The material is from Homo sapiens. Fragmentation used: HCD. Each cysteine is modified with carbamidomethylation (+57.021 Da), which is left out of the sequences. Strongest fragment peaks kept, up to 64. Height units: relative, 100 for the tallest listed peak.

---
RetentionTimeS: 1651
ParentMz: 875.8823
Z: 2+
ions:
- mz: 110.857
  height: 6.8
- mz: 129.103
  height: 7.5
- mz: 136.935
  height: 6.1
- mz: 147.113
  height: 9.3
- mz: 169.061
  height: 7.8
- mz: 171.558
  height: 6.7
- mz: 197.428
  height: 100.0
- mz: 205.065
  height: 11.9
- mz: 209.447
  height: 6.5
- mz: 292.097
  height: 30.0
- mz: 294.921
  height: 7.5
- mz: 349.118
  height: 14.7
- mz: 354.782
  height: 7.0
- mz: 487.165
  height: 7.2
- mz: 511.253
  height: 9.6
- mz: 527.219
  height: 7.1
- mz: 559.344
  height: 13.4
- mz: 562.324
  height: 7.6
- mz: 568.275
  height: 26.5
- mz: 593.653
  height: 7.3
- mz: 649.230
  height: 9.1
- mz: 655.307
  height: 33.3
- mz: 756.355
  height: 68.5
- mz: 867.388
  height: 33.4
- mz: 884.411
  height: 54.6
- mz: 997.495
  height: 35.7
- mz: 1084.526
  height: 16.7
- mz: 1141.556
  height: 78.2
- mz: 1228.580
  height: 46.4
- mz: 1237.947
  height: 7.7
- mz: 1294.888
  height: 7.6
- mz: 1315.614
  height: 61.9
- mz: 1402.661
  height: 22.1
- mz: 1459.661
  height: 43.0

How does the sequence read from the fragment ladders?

The precursor has m/z 875.8823 and charge 2+, which gives a neutral mass of 1749.750 Da.

Starting from water plus a proton (19.018), the y series reads from the C-terminus:
y1 147.113: +128.095 = K
y(n) 511.253: +364.140 = a stretch of undetermined residues
y(n) 568.275: +57.022 = G
y(n) 655.307: +87.032 = S
y(n) 756.355: +101.048 = T
y(n) 884.411: +128.056 = Q
y(n) 997.495: +113.084 = L/I
y(n) 1084.526: +87.031 = S
y(n) 1141.556: +57.030 = G
y(n) 1228.580: +87.024 = S
y(n) 1315.614: +87.034 = S
y(n) 1402.661: +87.047 = S
From: last y ion; to: whole peptide (MH+); difference: 348.10 = a stretch of undetermined residues

b-ion ladder, read starting at the N-terminus, from a single proton (1.007):
b(n) 292.097: +291.090 = tentatively C(+57.02) + M, order unknown
b(n) 349.118: +57.021 = G

Together the steps give (291.090 Da)GSSSGSLQTSG(364.140 Da)K, with each open stretch written as its mass. I and L are not distinguished.

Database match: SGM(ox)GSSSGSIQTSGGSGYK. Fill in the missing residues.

- SGM(ox): calculated 291.089, observed 291.090
- GSGY: calculated 364.138, observed 364.140
Its calculated mass is 1749.748 Da, and the precursor gives 1749.750.

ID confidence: 99%
Peak identities:
147.11 y1
511.25 y5
568.28 y6
655.31 y7
756.36 y8
884.41 y9
997.50 y10
1084.53 y11
1141.56 y12
1228.58 y13
1315.61 y14
1402.66 y15
1459.66 y16
292.10 b3
349.12 b4
129.10 y1-H2O
867.39 y9-NH3
649.23 b8-H2O
205.07 int. GM(ox)